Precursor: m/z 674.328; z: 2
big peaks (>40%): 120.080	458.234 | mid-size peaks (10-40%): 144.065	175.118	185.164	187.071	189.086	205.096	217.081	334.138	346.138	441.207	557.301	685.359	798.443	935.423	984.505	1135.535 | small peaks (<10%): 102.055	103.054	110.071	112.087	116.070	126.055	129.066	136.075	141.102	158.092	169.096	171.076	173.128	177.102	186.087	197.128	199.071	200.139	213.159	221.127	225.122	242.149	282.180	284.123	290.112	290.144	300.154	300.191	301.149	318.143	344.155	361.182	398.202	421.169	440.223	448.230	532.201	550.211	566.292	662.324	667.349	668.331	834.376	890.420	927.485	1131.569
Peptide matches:
* DTFGELQVPADR (secure, 99%)
Modified residues: none
Theoretical neutral mass: 1346.6466 Da
Matched intensity: 78%
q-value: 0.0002
Protein match: fumarate hydratase (Bma-fum-1, A0A4E9FCM9)
Species: Brugia malayi
Precursor neutral mass: 1346.641 Da
What each peak is: Imm-E (102.055), Imm-R-NH3 (112.087), Imm-F (120.080), int. PA-CO (141.102), y(1)-NH3 (158.092), int. PA (169.096), y(1) (175.118), int. FG-CO (177.102), int. GE (187.071), a(2) (189.086), int. VP (197.128), b(2)-H2O (199.071), int. FG (205.096), b(2) (217.081), int. LQ (242.149), int. PAD (284.123), y(2) (290.144), int. GEL (300.154), int. FGE (334.138), y(3)-NH3 (344.155), b(3)-H2O (346.138), y(3) (361.182), b(4) (421.169), y(4)-H2O (440.223), y(4)-NH3 (441.207), y(4) (458.234), b(5)-H2O (532.201), b(5) (550.211), y(5) (557.301), y(10)^2+ (566.292), y(6)-H2O (667.349), y(6)-NH3 (668.331), y(6) (685.359), y(7) (798.443), b(8) (890.420), y(8) (927.485), y(9) (984.505), y(10) (1131.569)
Further peaks fit a co-eluting peptide: LVSLTGDVDC[+57.0215]IR (2+), giving b(2) (213.159), b(3) (300.191), y(3) (448.230), y(5) (662.324), y(7) (834.376), y(8) (935.423), y(10) (1135.535)

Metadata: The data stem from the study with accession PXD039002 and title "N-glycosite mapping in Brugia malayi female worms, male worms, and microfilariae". Biological source: Brugia malayi. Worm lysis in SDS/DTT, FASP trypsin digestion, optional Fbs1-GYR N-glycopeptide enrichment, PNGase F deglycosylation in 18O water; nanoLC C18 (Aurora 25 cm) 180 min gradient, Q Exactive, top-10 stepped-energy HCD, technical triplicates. The sample: material: whole worms; time: adult female; treatment: PNGase F deglycosylation in 18O water; extract: total tryptic peptides (no enrichment). Cleaved with trypsin. Instrument: Q Exactive, HCD.